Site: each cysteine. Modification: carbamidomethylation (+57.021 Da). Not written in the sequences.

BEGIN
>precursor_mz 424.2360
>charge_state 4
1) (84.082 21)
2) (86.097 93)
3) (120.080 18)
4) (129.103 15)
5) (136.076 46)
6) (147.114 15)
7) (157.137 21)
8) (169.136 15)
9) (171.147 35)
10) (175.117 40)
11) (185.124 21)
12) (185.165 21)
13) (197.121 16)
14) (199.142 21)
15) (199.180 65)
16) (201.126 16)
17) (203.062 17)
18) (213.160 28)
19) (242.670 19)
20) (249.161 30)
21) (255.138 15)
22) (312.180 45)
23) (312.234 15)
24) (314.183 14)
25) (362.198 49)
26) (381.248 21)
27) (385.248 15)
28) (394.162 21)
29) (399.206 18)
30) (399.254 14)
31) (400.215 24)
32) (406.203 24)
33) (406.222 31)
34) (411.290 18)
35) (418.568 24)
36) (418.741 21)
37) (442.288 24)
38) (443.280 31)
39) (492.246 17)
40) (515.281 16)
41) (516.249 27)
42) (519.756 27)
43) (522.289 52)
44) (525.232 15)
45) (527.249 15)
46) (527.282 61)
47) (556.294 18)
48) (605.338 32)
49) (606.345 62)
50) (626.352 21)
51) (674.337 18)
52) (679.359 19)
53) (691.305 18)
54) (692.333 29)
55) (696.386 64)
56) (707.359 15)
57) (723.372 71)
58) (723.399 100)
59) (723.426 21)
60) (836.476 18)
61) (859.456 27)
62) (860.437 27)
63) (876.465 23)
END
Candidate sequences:
- VVLVSSASDIPVQSHR	high
Molecular formula: C73H124N22O24; Share of listed intensity explained: 26%; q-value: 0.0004; Neutral mass: 1692.915 Da; Order not fixed by the main ion series: S5-D9, P11-Q13
What each peak is:
- 175.117: y1
- 312.180: y2
- 399.206: y3
- 723.399: y6
- 362.198: y6^2+
- 836.476: y7
- 418.741: y7^2+
- 199.142: b2
- 312.234: b3
- 411.290: b4
- 171.147: a2
- 86.097: imm. L/I

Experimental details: organism=Homo sapiens. Enzymatic digestion was performed using trypsin. Mass spectrometer: TripleTOF 5600.